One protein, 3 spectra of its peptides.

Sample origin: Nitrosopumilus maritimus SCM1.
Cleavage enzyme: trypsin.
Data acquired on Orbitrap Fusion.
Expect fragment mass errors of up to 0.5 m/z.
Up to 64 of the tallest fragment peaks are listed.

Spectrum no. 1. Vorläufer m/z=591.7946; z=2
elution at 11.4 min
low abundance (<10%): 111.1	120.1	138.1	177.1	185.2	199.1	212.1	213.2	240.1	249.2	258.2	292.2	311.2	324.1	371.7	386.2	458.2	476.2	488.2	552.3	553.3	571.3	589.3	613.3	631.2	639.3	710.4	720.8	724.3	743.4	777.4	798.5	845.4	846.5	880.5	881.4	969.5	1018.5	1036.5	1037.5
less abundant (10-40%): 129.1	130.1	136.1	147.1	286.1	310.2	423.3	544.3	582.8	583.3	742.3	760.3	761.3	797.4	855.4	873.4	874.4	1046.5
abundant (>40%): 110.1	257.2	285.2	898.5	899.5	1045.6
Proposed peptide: HFTSASEIYK (99%)
Identified fragments: 120.1 (imm F), 129.1 (y1-H2O), 136.1 (imm Y), 147.1 (y1), 257.2 (a2), 285.2 (b2), 292.2 (y2-H2O), 310.2 (y2), 386.2 (b3), 423.3 (y3), 544.3 (b5), 552.3 (y4), 582.8 (precursor-H2O 2+), 613.3 (b6-H2O), 631.2 (b6), 639.3 (y5), 710.4 (y6), 742.3 (b7-H2O), 743.4 (b7-H2O 13C), 760.3 (b7), 761.3 (b7 13C), 797.4 (y7), 798.5 (y7 13C), 855.4 (b8-H2O), 873.4 (b8), 874.4 (b8 13C), 880.5 (y8-H2O), 881.4 (y8-NH3), 898.5 (y8), 899.5 (y8 13C), 1018.5 (b9-H2O), 1036.5 (b9), 1045.6 (y9), 1046.5 (y9 13C)

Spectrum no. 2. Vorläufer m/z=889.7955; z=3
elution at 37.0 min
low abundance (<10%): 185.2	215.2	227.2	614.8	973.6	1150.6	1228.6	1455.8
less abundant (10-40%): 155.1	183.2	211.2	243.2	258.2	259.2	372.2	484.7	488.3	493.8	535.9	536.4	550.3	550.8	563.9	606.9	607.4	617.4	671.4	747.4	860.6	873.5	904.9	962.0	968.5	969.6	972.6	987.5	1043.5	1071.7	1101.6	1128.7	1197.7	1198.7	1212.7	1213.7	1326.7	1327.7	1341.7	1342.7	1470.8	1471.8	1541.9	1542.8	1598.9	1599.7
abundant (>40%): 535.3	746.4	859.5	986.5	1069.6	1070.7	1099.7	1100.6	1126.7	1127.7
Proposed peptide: AYNSAHQTLILEEAGPIIEENNIK (99%)
Identified fragments: 488.3 (y4), 493.8 (b9 2+), 535.3 (y9 2+), 550.3 (b10 2+), 563.9 (y10 2+), 606.9 (b11 2+), 617.4 (y5), 671.4 (b12 2+), 746.4 (y6), 747.4 (y6 13C), 859.5 (y7), 860.6 (y7 13C), 873.5 (b8), 904.9 (b17 2+), 962.0 (b18 2+), 968.5 (b9-H2O), 969.6 (b9-NH3), 972.6 (y8), 986.5 (b9), 987.5 (b9 13C), 1069.6 (y9), 1070.7 (y9 13C), 1099.7 (b10), 1100.6 (b10 13C), 1126.7 (y10), 1127.7 (y10 13C), 1197.7 (y11), 1198.7 (y11 13C), 1212.7 (b11), 1213.7 (b11 13C), 1326.7 (y12), 1327.7 (y12 13C), 1341.7 (b12), 1455.8 (y13), 1470.8 (b13), 1471.8 (b13 13C), 1541.9 (b14), 1542.8 (b14 13C), 1598.9 (b15), 1599.7 (b15 13C)

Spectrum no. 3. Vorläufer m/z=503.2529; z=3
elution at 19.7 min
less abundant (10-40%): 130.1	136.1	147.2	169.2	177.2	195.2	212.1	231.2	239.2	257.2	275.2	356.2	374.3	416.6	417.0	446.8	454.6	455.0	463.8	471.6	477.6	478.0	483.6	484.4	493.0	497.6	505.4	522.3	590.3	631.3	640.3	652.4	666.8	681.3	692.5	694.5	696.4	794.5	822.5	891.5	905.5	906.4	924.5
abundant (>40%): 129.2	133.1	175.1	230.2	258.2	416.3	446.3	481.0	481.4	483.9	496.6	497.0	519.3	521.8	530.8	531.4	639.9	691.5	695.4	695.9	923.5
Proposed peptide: TQFAHTMSVMVQK (99%)
Identified fragments: 129.2 (y1-H2O), 147.2 (y1), 212.1 (b2-H2O), 230.2 (b2), 257.2 (y2-H2O), 275.2 (y2), 356.2 (y3-H2O), 374.3 (y3), 505.4 (y4), 530.8 (y9 2+), 639.9 (y11 2+), 681.3 (b12 2+), 691.5 (y6), 692.5 (y6 13C), 822.5 (y7), 923.5 (y8), 924.5 (y8 13C)

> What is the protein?
DNA repair and recombination protein RadA (radA, A9A3M0).

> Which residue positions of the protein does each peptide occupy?
HFTSASEIYK (71-80), TQFAHTMSVMVQK (120-132), AYNSAHQTLILEEAGPIIEENNIK (180-203).

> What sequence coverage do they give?
47 of 388 residues; coverage 12%.